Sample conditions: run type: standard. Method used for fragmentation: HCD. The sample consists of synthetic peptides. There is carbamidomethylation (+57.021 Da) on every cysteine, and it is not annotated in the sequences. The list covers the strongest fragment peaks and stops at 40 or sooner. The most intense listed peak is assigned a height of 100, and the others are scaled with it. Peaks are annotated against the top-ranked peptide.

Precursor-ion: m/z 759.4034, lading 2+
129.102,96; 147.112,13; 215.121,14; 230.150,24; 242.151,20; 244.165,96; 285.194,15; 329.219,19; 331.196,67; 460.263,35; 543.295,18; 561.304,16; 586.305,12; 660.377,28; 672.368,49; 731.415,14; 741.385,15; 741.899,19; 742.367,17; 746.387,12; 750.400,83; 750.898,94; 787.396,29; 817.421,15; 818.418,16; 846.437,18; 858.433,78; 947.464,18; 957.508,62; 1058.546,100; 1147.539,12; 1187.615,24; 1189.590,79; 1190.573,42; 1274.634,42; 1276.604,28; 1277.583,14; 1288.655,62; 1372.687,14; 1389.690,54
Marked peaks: 1058.546 y10, 244.165 y2, 129.102 y1-18, 750.898 parent-17^2, 750.400 parent-18^2, 1189.590 y11, 858.433 y8, 331.196 y3, 957.508 y9, 1288.655 y12, 1389.690 y13, 672.368 y6, 1274.634 b12, 460.263 b4, 787.396 y7, 660.377 b6, 230.150 b2, 1187.615 b11, 329.219 b3, 543.295 b5-18, 846.437 b8, 561.304 b5, 1372.687 y13-17, 731.415 b7, 147.112 y1
Top candidate: KTVMTVADQNVSPK - 99%
Molecular formula: C64H112N18O22S
Precursor mass error: +0.2 ppm
Matched intensity: 82%
Measured neutral mass: 1516.792 Da